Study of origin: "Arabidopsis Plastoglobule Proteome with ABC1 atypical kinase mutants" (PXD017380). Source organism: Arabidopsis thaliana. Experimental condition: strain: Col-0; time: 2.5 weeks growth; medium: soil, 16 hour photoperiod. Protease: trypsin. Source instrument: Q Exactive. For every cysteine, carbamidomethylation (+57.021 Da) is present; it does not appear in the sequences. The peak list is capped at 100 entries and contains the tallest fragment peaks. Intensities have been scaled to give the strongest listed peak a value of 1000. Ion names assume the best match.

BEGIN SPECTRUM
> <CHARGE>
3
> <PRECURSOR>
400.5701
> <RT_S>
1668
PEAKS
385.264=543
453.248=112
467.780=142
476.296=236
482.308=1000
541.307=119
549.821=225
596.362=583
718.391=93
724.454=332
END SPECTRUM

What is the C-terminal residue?
Arginine, written R.

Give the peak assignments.
385.264 → y3
482.308 → y4
596.362 → y5
724.454 → y6
476.296 → y8^2
549.821 → y9^2
718.391 → b6
467.780 → y8-17^2
541.307 → y9-17^2

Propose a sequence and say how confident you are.
TFNLKNPPLR, 99%

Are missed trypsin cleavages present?
1 in total, after K5.

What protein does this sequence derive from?
L-ascorbate oxidase (AAO, Q8LPL3), residues 491 to 500 (shared; other genes: 2).

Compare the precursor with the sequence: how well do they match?
Calc. m/z 400.5680, error +5.2 ppm.

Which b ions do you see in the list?
b6.